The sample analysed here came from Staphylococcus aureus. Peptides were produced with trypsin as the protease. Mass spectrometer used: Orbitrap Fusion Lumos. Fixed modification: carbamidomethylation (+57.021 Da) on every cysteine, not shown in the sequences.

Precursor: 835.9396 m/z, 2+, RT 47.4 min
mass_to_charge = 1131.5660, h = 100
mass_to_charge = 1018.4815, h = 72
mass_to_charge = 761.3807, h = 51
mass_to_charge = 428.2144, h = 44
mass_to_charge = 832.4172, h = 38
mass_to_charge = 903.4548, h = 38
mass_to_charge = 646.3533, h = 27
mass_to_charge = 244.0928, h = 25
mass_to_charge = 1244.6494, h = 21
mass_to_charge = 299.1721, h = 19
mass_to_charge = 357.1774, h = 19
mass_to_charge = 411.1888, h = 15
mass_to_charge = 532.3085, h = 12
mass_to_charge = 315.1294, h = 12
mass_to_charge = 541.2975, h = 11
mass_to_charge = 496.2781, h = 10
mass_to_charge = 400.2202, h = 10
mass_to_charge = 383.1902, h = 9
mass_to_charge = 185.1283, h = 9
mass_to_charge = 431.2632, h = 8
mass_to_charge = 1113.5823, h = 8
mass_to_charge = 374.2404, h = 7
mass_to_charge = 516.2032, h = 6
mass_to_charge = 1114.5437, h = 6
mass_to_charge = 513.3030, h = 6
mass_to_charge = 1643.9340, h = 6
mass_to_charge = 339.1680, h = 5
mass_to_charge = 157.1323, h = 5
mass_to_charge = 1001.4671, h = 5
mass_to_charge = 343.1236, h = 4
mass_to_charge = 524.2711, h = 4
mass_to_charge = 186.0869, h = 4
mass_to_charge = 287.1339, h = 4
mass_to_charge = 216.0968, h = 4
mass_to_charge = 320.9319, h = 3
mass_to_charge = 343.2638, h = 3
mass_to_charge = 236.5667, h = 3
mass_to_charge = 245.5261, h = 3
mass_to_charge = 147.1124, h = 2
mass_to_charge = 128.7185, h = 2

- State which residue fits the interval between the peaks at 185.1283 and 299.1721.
  Delta = 114.0438; match: asparagine (N) (residue mass 114.0429).

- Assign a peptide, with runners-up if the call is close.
  * LANEILDAANNTGGAVK (prob. 0.99)

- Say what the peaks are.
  {"y1": 147.11, "a2": 157.13, "b2": 185.13, "int. GGA": 186.09, "int. TGG": 216.10, "int. TGGA": 287.13, "b3": 299.17, "int. ANE": 315.13, "int. NEI-H2O": 339.17, "int. NEI": 357.18, "y4": 374.24, "a4": 400.22, "b4-NH3": 411.19, "b4": 428.21, "y5": 431.26, "a5": 513.30, "b5-NH3": 524.27, "y6": 532.31, "b5": 541.30, "y7": 646.35}

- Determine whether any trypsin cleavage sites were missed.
  No missed sites.

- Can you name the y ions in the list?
  y1, y4, y5, y6 and y7.